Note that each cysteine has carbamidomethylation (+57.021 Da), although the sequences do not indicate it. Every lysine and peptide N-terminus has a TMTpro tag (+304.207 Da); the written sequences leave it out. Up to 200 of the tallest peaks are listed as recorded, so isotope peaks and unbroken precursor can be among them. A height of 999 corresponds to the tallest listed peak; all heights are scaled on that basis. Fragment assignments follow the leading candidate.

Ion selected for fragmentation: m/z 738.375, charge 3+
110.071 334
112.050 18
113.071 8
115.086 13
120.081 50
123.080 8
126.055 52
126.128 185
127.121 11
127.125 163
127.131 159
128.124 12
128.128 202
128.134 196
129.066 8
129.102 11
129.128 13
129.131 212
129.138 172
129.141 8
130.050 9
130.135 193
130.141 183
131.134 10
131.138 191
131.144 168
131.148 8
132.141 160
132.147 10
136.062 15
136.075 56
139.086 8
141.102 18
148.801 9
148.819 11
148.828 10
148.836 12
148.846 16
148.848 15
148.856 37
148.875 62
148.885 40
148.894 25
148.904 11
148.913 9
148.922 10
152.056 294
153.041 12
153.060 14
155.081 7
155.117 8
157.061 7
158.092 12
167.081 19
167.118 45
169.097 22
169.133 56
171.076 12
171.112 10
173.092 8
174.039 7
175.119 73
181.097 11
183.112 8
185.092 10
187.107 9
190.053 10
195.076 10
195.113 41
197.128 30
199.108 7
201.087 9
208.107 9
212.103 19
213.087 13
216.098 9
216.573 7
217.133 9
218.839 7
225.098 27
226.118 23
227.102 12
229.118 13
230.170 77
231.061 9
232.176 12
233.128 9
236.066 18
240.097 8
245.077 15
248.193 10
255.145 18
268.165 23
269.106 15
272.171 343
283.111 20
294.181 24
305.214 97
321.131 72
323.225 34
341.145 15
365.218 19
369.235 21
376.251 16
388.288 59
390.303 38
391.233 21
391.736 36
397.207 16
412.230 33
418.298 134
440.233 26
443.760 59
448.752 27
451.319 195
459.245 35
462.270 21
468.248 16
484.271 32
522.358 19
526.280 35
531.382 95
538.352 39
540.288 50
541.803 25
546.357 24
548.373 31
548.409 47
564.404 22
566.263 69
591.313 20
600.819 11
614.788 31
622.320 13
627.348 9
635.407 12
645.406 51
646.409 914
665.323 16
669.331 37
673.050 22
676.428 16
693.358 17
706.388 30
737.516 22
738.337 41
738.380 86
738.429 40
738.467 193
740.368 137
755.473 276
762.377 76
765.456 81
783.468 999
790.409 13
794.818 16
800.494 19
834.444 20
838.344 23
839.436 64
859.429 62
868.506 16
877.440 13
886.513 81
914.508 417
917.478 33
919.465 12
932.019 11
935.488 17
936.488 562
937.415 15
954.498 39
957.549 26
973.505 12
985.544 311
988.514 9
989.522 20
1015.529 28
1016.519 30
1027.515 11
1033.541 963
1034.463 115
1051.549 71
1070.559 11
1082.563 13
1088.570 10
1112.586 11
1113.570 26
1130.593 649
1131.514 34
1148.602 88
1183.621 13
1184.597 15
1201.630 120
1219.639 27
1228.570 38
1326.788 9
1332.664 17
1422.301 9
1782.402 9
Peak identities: 175.119 y1 +R; 272.171 y2 +P; 838.344 y7; 937.415 y8 +V; 1034.463 y9 +P; 1131.514 y10 +P; 566.263 y10(2+); 1228.570 y11 +P; 614.788 y11(2+); 418.298 b1 +L; 531.382 b2 +L; 646.409 b3 +D; 783.468 b4 +H; 914.508 b5 +M; 985.544 b6 +A; 541.803 b7(2+) +P; 158.092 y1-NH3; 255.145 y2-NH3; 412.230 y4-H3PO4; 540.288 y5-H3PO4; 669.331 y6-H3PO4; 740.368 y7-H3PO4; 839.436 y8-H3PO4; 936.488 y9-H3PO4; 1033.541 y10-H3PO4; 1130.593 y11-H3PO4; 1201.630 y12-H3PO4; 1332.664 y13-H3PO4; 765.456 b4-H2O; 448.752 b5-H2O(2+); 484.271 b6-H2O(2+); 390.303 a1; 755.473 a4; 886.513 a5; 957.549 a6; 141.102 int AP-CO; 167.118 int PP-CO; 169.097 int AP; 169.133 int PV-CO; 171.112 int VA; 173.092 int AE-CO; 195.113 int PP; 197.128 int PV; 201.087 int AE; 229.118 int LD; 268.165 int PVA; 269.106 int HM; 294.181 int PPV; 365.218 int PPVA; 391.233 int PPPV; 397.207 int PVAE; 462.270 int PPPVA; 591.313 int PPPVAE; 622.320 int PPVAEQ; 110.071 imm. H; 305.214 tag ion; 126.128 tag reporter; 127.121 tag reporter; 127.125 tag reporter; 127.131 tag reporter; 128.124 tag reporter; 128.128 tag reporter; 128.134 tag reporter; 129.128 tag reporter; 129.131 tag reporter; 129.138 tag reporter; 129.141 tag reporter; 130.135 tag reporter; 130.141 tag reporter; 131.134 tag reporter; 131.138 tag reporter; 131.144 tag reporter; 131.148 tag reporter; 132.141 tag reporter; 132.147 tag reporter
Candidate sequences: {"LLDHMAPPPVAEQAS[Phospho]PR": "secure"}
Elemental formula: C88[13C]7H155N24[15N]2O30PS
Theoretical neutral mass: 2212.1036 Da
Matched intensity: 74%
Bond coverage: 12 of 16
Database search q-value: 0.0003
Protein match: Protein sprouty homolog 4 (Spry4, Q9WTP2)
Measured neutral mass: 2212.103 Da
Residues whose order the peaks leave open: A11-S15

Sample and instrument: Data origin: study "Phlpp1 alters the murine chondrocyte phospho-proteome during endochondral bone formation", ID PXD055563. Taxonomy: Mus musculus. Experimental condition: material: chondrocytes; extract: phosphopeptide enriched (Fe-NTA); fraction: 02. The sample was digested using trypsin. The instrument was Orbitrap Fusion Lumos.